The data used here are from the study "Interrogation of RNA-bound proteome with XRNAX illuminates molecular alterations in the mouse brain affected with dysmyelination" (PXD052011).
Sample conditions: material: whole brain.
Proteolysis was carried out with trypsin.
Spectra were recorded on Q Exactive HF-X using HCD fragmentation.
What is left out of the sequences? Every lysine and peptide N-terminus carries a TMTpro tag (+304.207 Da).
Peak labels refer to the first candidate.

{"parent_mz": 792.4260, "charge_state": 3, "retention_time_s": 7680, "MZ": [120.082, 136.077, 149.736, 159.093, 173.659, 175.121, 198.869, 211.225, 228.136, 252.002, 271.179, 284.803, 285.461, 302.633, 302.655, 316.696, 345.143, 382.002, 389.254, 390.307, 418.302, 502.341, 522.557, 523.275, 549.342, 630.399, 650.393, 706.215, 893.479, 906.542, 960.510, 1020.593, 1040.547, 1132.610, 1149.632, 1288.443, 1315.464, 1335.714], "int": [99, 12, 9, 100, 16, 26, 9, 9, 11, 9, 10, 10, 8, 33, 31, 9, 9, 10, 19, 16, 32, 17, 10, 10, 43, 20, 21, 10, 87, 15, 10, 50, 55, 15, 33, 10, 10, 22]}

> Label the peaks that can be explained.
175.121 is y1+ +R, 389.254 is y3+ +TL, 502.341 is y4+ +L, 630.399 is y5+ +Q, 906.542 is y7+ +LY, 1020.593 is y8+ +N, 1149.632 is y9+ +E, 1335.714 is y10+ +W, 418.302 is b1+ +L, 549.342 is b2+ +M, 650.393 is b3+ +T, 893.479 is b5+ +QD, 1040.547 is b6+ +F, 271.179 is y2-NH3+, 1132.610 is y9-NH3+, 390.307 is a1+, 228.136 is internal-NL, 345.143 is internal-TQD, 120.082 is immonium F, 136.077 is immonium Y, 159.093 is immonium W

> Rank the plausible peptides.
1. LMTQDFWENLYQLTLR (prob. 99%)

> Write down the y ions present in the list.
y1, y3, y4, y5, y7, y8, y9 and y10.